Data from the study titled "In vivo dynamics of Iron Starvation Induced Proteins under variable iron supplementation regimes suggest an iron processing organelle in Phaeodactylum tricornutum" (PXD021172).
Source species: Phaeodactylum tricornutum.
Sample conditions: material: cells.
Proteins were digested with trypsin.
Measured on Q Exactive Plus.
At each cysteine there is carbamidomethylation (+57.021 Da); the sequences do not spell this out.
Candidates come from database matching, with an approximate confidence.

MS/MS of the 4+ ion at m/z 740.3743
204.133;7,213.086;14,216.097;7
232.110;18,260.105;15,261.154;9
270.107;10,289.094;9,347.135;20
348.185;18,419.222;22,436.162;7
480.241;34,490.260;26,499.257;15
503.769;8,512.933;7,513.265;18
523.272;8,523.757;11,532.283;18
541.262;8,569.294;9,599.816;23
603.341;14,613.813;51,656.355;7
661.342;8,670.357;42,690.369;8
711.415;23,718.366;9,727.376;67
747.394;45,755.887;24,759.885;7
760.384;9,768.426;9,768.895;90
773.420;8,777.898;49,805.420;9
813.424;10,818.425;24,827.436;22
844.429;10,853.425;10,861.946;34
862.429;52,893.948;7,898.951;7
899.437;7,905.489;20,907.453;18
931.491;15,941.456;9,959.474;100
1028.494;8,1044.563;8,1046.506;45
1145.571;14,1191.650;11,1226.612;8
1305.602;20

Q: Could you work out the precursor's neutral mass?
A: 2957.468 Da, which is the difference m/z − 1.00728 multiplied by 4.

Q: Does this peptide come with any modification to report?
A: Nope.

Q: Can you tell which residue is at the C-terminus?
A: Lysine, K.

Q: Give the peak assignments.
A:
  204.133 y2
  213.086 internal PD
  216.097 internal NT
  232.110 internal VC-CO
  260.105 internal VC
  261.154 y3
  270.107 internal PDG
  347.135 internal CVS
  348.185 y4
  419.222 y5
  480.241 y11++
  490.260 y6
  499.257 b4
  503.769 b9++
  523.272 b10-H2O++
  523.757 y12++
  532.283 b10++
  541.262 internal PDGSLA
  603.341 y7
  613.813 b11++
  661.342 b12-H2O++
  670.357 b12++
  690.369 y8
  711.415 b6
  718.366 b13-H2O++
  727.376 b13++
  747.394 y9
  768.426 b7
  768.895 b14-H2O++
  777.898 b14++
  818.425 b15-H2O++
  827.436 b15++
  862.429 y10
  905.489 b8
  907.453 b16++
  941.456 y11-H2O
  959.474 y11
  1028.494 y12-H2O
  1046.506 y12
  1145.571 y13
  1226.612 b11
  1305.602 y14

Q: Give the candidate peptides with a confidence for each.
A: LRNDLVGHTGYLNTVCVSPDGSLAASGGK
Estimated probability: 99%

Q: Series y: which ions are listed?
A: y2, y3, y4, y5, y6, y7, y8, y9, y10, y11, y12, y13 and y14.

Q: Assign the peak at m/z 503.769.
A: Ion: b9++. m/z: 503.769. Corresponds to the first 9 residues (LRNDLVGHT), charge 2+.